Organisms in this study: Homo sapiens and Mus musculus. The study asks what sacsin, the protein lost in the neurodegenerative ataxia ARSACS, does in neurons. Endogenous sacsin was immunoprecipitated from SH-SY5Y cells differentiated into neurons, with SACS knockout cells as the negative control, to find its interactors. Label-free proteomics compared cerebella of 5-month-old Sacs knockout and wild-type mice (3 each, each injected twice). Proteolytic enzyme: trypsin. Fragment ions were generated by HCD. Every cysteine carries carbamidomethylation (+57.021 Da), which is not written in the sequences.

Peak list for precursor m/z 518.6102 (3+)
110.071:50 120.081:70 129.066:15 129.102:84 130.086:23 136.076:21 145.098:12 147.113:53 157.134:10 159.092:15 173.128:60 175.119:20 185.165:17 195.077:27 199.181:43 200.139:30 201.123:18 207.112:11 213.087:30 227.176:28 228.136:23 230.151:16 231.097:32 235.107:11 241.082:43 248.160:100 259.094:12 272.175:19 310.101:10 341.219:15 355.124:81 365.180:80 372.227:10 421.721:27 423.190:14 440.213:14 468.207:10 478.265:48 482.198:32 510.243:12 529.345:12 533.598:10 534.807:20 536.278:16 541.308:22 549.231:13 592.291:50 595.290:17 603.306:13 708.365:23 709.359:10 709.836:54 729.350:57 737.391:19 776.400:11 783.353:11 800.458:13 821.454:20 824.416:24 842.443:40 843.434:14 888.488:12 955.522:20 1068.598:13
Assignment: EENILIIHGTADTK
Reliability: weak
Lower-ranked matches: EENLLIIHGTADTK (weak)
These differ only by I and L, which have the same mass.
Measured neutral mass: 1552.809 Da
Annotation (top candidate):
110.07: imm H
129.10: y1-H2O
130.09: y1-NH3
147.11: y1
199.18: internal IL-CO
200.14: internal NI-CO
227.18: internal IL
228.14: internal NI
230.15: y2-H2O
231.10: a2
241.08: b2-H2O
248.16: y2
259.09: b2
341.22: internal NIL
355.12: b3-H2O
365.18: y7(2+)
421.72: y8(2+)
468.21: b4-H2O
478.27: y9(2+)
534.81: y10(2+)
592.29: y6
729.35: y7
824.42: y8-H2O
842.44: y8
955.52: y9
1068.60: y10